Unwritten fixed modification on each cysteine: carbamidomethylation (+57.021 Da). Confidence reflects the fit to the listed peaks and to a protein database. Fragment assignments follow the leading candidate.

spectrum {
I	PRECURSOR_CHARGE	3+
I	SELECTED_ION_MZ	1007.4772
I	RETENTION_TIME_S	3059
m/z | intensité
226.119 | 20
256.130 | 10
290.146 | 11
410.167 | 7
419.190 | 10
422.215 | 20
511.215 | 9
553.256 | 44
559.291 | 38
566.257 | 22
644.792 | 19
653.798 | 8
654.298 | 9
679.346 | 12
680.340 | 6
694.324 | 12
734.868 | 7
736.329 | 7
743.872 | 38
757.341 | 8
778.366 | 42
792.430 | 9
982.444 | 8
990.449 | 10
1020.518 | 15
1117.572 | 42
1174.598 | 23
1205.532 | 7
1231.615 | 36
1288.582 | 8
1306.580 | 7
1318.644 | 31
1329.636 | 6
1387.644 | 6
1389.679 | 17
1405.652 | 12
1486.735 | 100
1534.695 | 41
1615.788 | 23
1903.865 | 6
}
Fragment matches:
290.146,y2+
419.190,y3+
566.257,y4+
679.346,y5+
792.430,y6+
1020.518,y8+
1117.572,y9+
559.291,y9++
1174.598,y10+
1231.615,y11+
1318.644,y12+
1389.679,y13+
1486.735,y14+
743.872,y14++
1615.788,y15+
422.215,b5+
553.256,b6+
778.366,b8+
990.449,b10+
1205.532,b13+
1306.580,b14+
653.798,b14++
1405.652,b15+
1534.695,b16+
1903.865,b21+
734.868,y14-H2O++
1288.582,b14-H2O+
644.792,b14-H2O++
1387.644,b15-H2O+
694.324,b15-H2O++
226.119,int. PQ
256.130,int. PAS
654.298,b14++ isotope
Call: AGHGVMPQPDGSATVEPASGGPPMLLFEDR - firm
Mods: none; Bonds covered: 19 of 29; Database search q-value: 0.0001; Source protein: Lipoprotein (MXAN_2563, Q1D991); Residues: 211-240; Taxon: Myxococcus xanthus

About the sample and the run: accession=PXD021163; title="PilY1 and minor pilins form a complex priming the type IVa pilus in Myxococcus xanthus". The sample was taken from Myxococcus xanthus DK 1622. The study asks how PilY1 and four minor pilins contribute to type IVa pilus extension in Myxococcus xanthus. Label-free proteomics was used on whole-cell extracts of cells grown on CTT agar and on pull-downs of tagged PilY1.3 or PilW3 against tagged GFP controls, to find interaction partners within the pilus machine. Recorded for this sample: strain: DK1622 derivative. The peptides come from proteins digested with trypsin. The peptides were measured on Q Exactive.